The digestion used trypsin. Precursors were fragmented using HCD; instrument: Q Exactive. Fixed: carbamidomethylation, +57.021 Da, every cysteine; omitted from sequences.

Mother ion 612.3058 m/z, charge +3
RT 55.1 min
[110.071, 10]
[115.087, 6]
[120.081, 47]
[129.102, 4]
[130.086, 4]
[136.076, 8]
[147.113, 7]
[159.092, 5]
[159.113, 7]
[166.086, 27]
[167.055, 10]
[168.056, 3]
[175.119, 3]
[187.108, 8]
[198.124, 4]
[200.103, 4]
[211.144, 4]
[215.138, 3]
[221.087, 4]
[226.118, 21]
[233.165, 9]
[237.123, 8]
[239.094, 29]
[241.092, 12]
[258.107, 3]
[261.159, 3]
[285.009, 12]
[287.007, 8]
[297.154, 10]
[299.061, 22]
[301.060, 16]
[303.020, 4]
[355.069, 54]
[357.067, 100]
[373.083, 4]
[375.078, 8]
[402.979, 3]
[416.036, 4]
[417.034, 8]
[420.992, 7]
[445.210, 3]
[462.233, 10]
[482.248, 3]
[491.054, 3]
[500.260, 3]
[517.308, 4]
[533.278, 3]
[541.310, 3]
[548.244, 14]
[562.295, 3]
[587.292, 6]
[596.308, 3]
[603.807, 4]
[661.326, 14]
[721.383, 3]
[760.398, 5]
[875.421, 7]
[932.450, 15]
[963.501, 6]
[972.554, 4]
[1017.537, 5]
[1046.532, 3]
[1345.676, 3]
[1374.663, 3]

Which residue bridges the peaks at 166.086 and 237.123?
The gap is 71.037, which matches alanine (A), residue mass 71.037.

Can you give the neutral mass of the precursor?
1833.896 Da, the result of (m/z minus 1.00728) times 3.

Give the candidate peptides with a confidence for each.
FREDIVDGLEQAPQAF [secure, 98%]

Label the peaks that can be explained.
mz,ion
166.086,y1+
237.123,y2+
462.233,y4+
533.278,y5+
548.244,b4+
661.326,b5+
760.398,b6+
875.421,b7+
932.450,b8+
445.210,y4-NH3+
297.154,internal QAP
120.081,imm F

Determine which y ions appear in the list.
y1, y2, y4 and y5.

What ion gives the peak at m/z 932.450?
The ion at m/z 932.450 is b8+, corresponding to the first 8 residues (FREDIVDG), charge 1+.

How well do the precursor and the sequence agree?
A theoretical m/z of 612.3039 puts the error at +3.2 ppm.

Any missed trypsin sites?
The enzyme failed to cut after R2, giving a count of 1.